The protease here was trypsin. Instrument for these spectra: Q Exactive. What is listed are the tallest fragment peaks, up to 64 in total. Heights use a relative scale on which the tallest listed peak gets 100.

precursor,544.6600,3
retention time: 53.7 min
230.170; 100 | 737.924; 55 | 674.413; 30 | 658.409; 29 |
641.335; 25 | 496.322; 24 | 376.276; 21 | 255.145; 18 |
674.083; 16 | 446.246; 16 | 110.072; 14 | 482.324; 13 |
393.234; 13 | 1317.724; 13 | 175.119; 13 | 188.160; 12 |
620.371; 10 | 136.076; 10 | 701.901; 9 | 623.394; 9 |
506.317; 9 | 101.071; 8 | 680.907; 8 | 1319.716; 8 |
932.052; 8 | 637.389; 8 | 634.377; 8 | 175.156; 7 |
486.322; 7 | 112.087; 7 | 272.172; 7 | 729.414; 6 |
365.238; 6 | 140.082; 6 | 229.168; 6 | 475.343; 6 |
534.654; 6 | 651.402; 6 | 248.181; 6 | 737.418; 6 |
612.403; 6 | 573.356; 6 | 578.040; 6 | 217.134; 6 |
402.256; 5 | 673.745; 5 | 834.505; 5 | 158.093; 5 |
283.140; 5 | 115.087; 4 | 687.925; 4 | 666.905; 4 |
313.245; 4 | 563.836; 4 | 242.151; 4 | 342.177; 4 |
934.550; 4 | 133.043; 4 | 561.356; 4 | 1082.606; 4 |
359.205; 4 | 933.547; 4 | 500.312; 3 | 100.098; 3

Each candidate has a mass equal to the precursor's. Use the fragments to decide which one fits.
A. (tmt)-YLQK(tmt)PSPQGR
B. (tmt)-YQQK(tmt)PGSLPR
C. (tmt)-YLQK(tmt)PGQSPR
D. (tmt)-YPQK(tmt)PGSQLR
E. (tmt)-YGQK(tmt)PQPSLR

C, i.e. (tmt)-YLQK(tmt)PGQSPR.

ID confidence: 0.99
Assignments:
ion	m/z
immonium Q	101.071
immonium R-NH3	112.087
immonium Y	136.076
y1-NH3	158.093
y1	175.119
intact tag	230.170
y2-NH3	255.145
y2	272.172
internal PGQ	283.140
y3-NH3	342.177
y3	359.205
a1	365.238
b1	393.234
b4²⁺	496.322
b2	506.317
y8²⁺	563.836
b6²⁺	573.356
y9²⁺	620.371
b3	634.377
b7²⁺	637.389
y6	641.335
b8²⁺	680.907